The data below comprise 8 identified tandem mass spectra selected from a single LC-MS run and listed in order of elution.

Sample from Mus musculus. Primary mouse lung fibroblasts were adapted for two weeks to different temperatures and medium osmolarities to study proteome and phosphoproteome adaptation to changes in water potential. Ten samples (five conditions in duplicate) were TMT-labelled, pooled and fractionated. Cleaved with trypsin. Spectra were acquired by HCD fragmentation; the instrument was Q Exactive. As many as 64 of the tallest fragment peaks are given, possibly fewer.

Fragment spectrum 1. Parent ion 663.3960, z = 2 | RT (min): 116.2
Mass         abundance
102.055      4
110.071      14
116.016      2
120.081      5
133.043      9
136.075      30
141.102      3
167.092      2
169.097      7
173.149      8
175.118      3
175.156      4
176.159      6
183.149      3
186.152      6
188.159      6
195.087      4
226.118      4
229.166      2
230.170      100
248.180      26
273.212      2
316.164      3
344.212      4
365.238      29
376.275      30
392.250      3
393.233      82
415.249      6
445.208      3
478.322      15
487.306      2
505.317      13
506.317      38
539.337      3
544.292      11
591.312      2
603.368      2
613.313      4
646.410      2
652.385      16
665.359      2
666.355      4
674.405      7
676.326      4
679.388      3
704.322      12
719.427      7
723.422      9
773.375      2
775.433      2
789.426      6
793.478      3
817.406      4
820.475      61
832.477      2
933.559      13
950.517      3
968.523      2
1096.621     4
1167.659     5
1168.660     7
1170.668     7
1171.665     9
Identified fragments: 376.275: y_1 +K[TMT6plex] | 505.317: y_2 +E | 652.385: y_3 +F | 723.422: y_4 +A | 820.475: y_5 +P | 933.559: y_6 +L | 393.233: b_1 +[TMT6plex]-Y | 506.317: b_2 +L | 603.368: b_3 +P | 674.405: b_4 +A | 950.517: b_6 +FE | 487.306: y_2-H2O | 365.238: a_1 | 478.322: a_2 | 646.410: a_4 | 141.102: internal-PA-CO | 169.097: internal-PA | 316.164: internal-PAF | 445.208: internal-PAFE | 102.055: imm(E) | 120.081: imm(F) | 136.075: imm(Y) | 230.170: cleaved tag
Best candidate: [TMT6plex]-YLPAFEK[TMT6plex]
Reliability: high
PTMs: a TMT 6/10/11-plex tag on the N-terminus and a TMT 6/10/11-plex tag on K7
Error: -1.7 ppm
Residues the ladder does not order: none

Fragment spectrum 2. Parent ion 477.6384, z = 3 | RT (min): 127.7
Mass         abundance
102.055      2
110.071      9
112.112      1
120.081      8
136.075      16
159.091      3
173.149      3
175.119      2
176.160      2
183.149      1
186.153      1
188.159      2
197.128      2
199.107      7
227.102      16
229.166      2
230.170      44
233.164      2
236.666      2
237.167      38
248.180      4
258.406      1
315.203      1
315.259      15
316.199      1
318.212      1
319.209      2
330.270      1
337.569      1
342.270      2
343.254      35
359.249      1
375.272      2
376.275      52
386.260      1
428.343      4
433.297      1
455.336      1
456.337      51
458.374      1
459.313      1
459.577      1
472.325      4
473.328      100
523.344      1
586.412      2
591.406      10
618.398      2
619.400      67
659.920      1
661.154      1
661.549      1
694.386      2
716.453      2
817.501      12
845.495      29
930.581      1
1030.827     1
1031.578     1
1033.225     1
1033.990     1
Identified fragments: 376.275: y_1 +K[TMT6plex] | 473.328: y_2 +P | 237.167: y_2^2 | 586.412: y_3 +I | 343.254: b_1 +[TMT6plex]-I | 456.337: b_2 +L | 619.400: b_3 +Y | 716.453: b_4 +P | 845.495: b_5 +E | 359.249: y_1-NH3 | 315.259: a_1 | 428.343: a_2 | 591.406: a_3 | 817.501: a_5 | 199.107: internal-PE-CO | 227.102: internal-PE | 102.055: imm(E) | 136.075: imm(Y) | 230.170: cleaved tag
Best candidate: [TMT6plex]-ILYPEIPK[TMT6plex]
Reliability: high
PTMs: a TMT 6/10/11-plex tag on the N-terminus and a TMT 6/10/11-plex tag on K8
Error: -1.2 ppm
Residues the ladder does not order: none

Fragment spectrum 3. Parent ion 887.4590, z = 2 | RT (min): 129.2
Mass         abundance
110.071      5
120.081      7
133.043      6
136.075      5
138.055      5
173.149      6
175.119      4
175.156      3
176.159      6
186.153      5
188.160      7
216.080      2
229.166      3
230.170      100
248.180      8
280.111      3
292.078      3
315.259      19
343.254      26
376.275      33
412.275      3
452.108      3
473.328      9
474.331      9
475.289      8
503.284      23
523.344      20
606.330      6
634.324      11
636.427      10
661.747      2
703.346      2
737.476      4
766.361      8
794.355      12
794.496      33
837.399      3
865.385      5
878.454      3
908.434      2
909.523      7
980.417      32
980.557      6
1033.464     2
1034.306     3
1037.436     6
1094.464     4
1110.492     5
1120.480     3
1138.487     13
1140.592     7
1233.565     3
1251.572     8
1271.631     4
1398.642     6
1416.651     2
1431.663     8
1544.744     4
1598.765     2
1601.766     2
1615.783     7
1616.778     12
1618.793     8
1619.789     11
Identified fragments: 376.275: y_1 +K[TMT6plex] | 523.344: y_2 +F | 636.427: y_3 +L | 737.476: y_4 +T | 794.496: y_5 +G | 909.523: y_6 +D | 980.557: y_7 +A | 1140.592: y_8 +C[Carbamidomethyl] | 1271.631: y_9 +M | 1431.663: y_10 +C[Carbamidomethyl] | 343.254: b_1 +[TMT6plex]-L | 503.284: b_2 +C[Carbamidomethyl] | 634.324: b_3 +M | 794.355: b_4 +C[Carbamidomethyl] | 865.385: b_5 +A | 980.417: b_6 +D | 1037.436: b_7 +G | 1138.487: b_8 +T | 1251.572: b_9 +L | 1398.642: b_10 +F | 1120.480: b_8-H2O | 1233.565: b_9-H2O | 315.259: a_1 | 475.289: a_2 | 606.330: a_3 | 766.361: a_4 | 837.399: a_5 | 1110.492: a_8 | 878.454: precursor-H2O^2 | 292.078: internal-C[Carbamidomethyl]M | 452.108: internal-C[Carbamidomethyl]MC[Carbamidomethyl] | 120.081: imm(F) | 133.043: imm(C(cam)) | 230.170: cleaved tag
Best candidate: [TMT6plex]-LC[Carbamidomethyl]MC[Carbamidomethyl]ADGTLFK[TMT6plex]
Reliability: high
PTMs: a TMT 6/10/11-plex tag on the N-terminus, carbamidomethylation on C2, carbamidomethylation on C4 and a TMT 6/10/11-plex tag on K11
Error: +0.3 ppm
Residues the ladder does not order: none

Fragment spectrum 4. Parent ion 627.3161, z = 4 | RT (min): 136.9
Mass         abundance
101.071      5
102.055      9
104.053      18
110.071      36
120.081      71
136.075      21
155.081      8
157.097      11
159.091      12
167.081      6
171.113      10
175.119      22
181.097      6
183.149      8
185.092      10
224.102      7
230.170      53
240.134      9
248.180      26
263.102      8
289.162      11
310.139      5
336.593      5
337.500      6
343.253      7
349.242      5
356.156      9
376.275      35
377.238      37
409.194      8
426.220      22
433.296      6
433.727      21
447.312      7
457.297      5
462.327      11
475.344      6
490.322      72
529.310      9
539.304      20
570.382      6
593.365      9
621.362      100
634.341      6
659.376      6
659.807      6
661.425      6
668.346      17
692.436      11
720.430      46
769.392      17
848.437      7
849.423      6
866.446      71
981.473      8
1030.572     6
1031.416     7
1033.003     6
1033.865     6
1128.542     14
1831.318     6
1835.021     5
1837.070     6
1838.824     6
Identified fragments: 175.119: y_1 +R | 289.162: y_2 +N | 426.220: y_3 +H | 539.304: y_4 +I | 668.346: y_5 +E | 769.392: y_6 +T | 866.446: y_7 +P | 433.727: y_7^2 | 981.473: y_8 +D | 1128.542: y_9 +F | 377.238: b_1 +[TMT6plex]-F | 490.322: b_2 +I | 621.362: b_3 +M | 720.430: b_4 +V | 409.194: y_3-NH3 | 848.437: y_7-H2O | 849.423: y_7-NH3 | 349.242: a_1 | 462.327: a_2 | 593.365: a_3 | 692.436: a_4 | 157.097: internal-GV | 167.081: internal-PS-H2O | 185.092: internal-PS | 263.102: internal-FD | 356.156: internal-PSGN | 102.055: imm(E) | 104.053: imm(M) | 110.071: imm(H) | 120.081: imm(F) | 230.170: cleaved tag
Best candidate: [TMT6plex]-FIMVPSGNM[Oxidation]GVFDPTEIHNR
Reliability: high
PTMs: a TMT 6/10/11-plex tag on the N-terminus and oxidation on M9
Error: +0.2 ppm
Residues the ladder does not order: P5-V11

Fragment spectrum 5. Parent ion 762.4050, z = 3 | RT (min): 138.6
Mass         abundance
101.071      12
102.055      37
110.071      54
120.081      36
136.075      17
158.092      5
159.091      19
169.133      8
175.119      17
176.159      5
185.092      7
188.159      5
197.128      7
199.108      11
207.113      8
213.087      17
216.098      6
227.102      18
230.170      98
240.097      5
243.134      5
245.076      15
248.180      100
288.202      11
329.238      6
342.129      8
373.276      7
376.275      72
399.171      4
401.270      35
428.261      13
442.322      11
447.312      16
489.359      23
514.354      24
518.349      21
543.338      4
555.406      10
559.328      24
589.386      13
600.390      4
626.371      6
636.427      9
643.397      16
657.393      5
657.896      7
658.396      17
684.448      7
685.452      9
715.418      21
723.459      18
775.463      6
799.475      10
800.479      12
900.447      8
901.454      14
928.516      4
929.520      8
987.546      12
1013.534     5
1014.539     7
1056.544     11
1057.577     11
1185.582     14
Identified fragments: 376.275: y_1 +K[TMT6plex] | 447.312: y_2 +A | 518.349: y_3 +A | 589.386: y_4 +A | 775.463: y_5 +W | 987.546: y_7 +PD | 559.328: b_3 +[TMT6plex]-TLD | 658.396: b_4 +V | 715.418: b_5 +G | 1056.544: b_8 +PED | 1185.582: b_9 +E | 342.129: internal-PED | 102.055: imm(E) | 159.091: imm(W) | 230.170: cleaved tag
Best candidate: [TMT6plex]-TLDVGPEDELPDWAAAK[TMT6plex]
Reliability: high
PTMs: a TMT 6/10/11-plex tag on the N-terminus and a TMT 6/10/11-plex tag on K17
Error: -2.7 ppm
Residues the ladder does not order: T1-D3, P6-D8, P11-D12

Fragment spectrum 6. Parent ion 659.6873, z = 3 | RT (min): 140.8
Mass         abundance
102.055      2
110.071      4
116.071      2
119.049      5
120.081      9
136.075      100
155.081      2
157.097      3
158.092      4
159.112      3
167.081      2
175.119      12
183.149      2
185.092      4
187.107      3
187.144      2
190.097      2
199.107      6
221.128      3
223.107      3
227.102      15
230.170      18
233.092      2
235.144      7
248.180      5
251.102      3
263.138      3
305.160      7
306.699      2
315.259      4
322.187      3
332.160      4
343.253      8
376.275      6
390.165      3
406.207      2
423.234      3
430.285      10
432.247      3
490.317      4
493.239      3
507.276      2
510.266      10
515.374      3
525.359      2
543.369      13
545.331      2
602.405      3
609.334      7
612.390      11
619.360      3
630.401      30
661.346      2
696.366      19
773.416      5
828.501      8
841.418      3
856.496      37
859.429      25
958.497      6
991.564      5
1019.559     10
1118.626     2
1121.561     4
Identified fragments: 175.119: y_1 +R | 322.187: y_2 +F | 423.234: y_3 +T | 510.266: y_4 +S | 609.334: y_5 +V | 696.366: y_6 +S | 859.429: y_7 +Y | 958.497: y_8 +V | 1121.561: y_9 +Y | 343.253: b_1 +[TMT6plex]-I | 430.285: b_2 +S | 543.369: b_3 +L | 630.401: b_4 +S | 856.496: b_6 +PE | 1019.559: b_7 +Y | 1118.626: b_8 +V | 158.092: y_1-NH3 | 305.160: y_2-NH3 | 406.207: y_3-NH3 | 493.239: y_4-NH3 | 841.418: y_7-H2O | 525.359: b_3-H2O | 612.390: b_4-H2O | 315.259: a_1 | 515.374: a_3 | 602.405: a_4 | 828.501: a_6 | 991.564: a_7 | 157.097: internal-SP-CO | 159.112: internal-SV-CO | 167.081: internal-SP-H2O | 185.092: internal-SP | 187.107: internal-SV | 199.107: internal-PE-CO | 223.107: internal-YS-CO | 227.102: internal-PE | 233.092: internal-YS-H2O | 235.144: internal-YV-CO | 251.102: internal-YS | 263.138: internal-YV | 390.165: internal-PEY | 102.055: imm(E) | 120.081: imm(F) | 136.075: imm(Y) | 230.170: cleaved tag
Best candidate: [TMT6plex]-ISLSPEYVYSVSTFR
Reliability: high
PTMs: a TMT 6/10/11-plex tag on the N-terminus
Error: -2.9 ppm
Residues the ladder does not order: P5-E6

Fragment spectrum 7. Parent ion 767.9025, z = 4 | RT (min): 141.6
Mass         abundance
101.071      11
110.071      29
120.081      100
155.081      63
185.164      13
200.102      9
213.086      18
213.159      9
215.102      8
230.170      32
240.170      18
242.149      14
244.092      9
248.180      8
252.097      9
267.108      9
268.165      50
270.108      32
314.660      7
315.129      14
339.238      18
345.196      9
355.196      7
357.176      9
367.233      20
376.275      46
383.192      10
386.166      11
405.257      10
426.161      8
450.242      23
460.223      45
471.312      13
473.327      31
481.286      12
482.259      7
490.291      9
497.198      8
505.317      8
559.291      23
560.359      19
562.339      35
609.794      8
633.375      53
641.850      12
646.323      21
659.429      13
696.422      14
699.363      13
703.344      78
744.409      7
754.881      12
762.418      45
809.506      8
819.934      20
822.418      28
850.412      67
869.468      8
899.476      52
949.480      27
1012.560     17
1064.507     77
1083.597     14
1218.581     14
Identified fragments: 376.275: y_1 +K[TMT6plex] | 505.317: y_2 +E | 562.339: y_3 +G | 633.375: y_4 +A | 762.418: y_5 +E | 899.476: y_6 +H | 450.242: y_6^2 | 1012.560: y_7 +L | 1083.597: y_8 +A | 641.850: y_10^2 +AQ | 699.363: y_11^2 +D | 819.934: y_13^2 +LQ | 869.468: y_14^2 +V | 345.196: b_1 +[TMT6plex]-D | 460.223: b_2 +D | 559.291: b_3 +V | 646.323: b_4 +S | 703.344: b_5 +G | 850.412: b_6 +F | 949.480: b_7 +V | 1064.507: b_8 +D | 1218.581: b_10 +PG | 744.409: y_5-H2O | 754.881: y_12-NH3^2 | 822.418: a_6 | 155.081: internal-PG | 185.164: internal-LV-CO | 200.102: internal-AQ | 213.086: internal-DP | 213.159: internal-LV | 215.102: internal-DV | 242.149: internal-LQ | 244.092: internal-QD | 267.108: internal-HE | 268.165: internal-PGL | 270.108: internal-DPG | 315.129: internal-QDA | 357.176: internal-LQD | 367.233: internal-PGLV | 383.192: internal-DPGL | 386.166: internal-DAQA | 101.071: imm(Q) | 110.071: imm(H) | 120.081: imm(F) | 230.170: cleaved tag
Best candidate: [TMT6plex]-DDVSGFVDPGLVLQDAQALHEAGEK[TMT6plex]
Reliability: high
PTMs: a TMT 6/10/11-plex tag on the N-terminus and a TMT 6/10/11-plex tag on K25
Error: -1.9 ppm
Residues the ladder does not order: P9-G10, L13-Q14, A16-Q17

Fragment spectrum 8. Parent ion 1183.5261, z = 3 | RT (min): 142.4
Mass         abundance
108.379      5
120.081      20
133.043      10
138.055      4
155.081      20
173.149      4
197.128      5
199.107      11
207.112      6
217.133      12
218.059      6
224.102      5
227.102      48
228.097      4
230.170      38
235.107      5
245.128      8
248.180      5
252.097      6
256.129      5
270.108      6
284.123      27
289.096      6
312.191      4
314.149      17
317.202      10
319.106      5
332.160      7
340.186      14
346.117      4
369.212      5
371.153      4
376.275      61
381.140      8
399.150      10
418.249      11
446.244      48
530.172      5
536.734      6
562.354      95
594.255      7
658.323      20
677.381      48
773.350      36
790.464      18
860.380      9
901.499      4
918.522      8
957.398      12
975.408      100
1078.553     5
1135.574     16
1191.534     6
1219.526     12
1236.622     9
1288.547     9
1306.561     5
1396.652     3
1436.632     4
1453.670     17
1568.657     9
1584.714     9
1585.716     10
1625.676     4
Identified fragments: 376.275: y_1 +K[TMT6plex] | 562.354: y_2 +W | 677.381: y_3 +D | 790.464: y_4 +I | 918.522: y_5 +Q | 1078.553: y_6 +C[Carbamidomethyl] | 1135.574: y_7 +G | 1236.622: y_8 +T | 1396.652: y_9 +C[Carbamidomethyl] | 1453.670: y_10 +G | 1584.714: y_11 +M | 317.202: b_1 +[TMT6plex]-S | 446.244: b_2 +E | 658.323: b_4 +PD | 773.350: b_5 +D | 860.380: b_6 +S | 975.408: b_7 +D | 1219.526: b_9 +PF | 1306.561: b_10 +S | 1568.657: b_12 +FD | 1625.676: b_13 +G | 901.499: y_5-NH3 | 957.398: b_7-H2O | 1288.547: b_10-H2O | 418.249: a_2 | 1191.534: a_9 | 155.081: internal-GP | 199.107: internal-EP-CO | 207.112: internal-FS-CO | 217.133: internal-PF-CO | 218.059: internal-GC[Carbamidomethyl] | 227.102: internal-EP | 235.107: internal-FS | 245.128: internal-PF | 270.108: internal-DGP | 284.123: internal-GPE | 289.096: internal-C[Carbamidomethyl]Q | 314.149: internal-PFS-H2O | 319.106: internal-GC[Carbamidomethyl]T | 332.160: internal-PFS | 340.186: internal-PEI | 346.117: internal-GC[Carbamidomethyl]Q | 399.150: internal-DGPE | 530.172: internal-PDDSD | 594.255: internal-PFSFD | 120.081: imm(F) | 133.043: imm(C(cam)) | 230.170: cleaved tag | 1585.716: y_11 13C
Best candidate: [TMT6plex]-SEPDDSDPFSFDGPEIMGC[Carbamidomethyl]TGC[Carbamidomethyl]QIDWK[TMT6plex]
Reliability: high
PTMs: a TMT 6/10/11-plex tag on the N-terminus, carbamidomethylation on C19, carbamidomethylation on C22 and a TMT 6/10/11-plex tag on K27
Error: -1.7 ppm
Residues the ladder does not order: P3-D4, P8-F9, F11-D12, P14-I16